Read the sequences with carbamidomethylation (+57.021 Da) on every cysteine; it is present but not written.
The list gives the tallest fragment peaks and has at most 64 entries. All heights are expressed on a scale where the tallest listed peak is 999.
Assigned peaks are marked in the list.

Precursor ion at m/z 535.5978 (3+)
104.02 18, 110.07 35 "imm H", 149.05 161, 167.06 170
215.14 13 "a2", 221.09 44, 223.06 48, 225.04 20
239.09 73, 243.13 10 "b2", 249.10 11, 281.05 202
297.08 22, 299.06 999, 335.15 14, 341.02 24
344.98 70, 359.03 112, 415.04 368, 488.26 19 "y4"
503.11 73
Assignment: IEQHIEETHGQQR
ID confidence: about even
Precursor neutral mass: 1603.772 Da

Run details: The enzyme used for digestion was trypsin. Acquisition instrument: Orbitrap Fusion. The peak lists were processed by MaxQuant, which moves fragments of known charge to their 1+ m/z.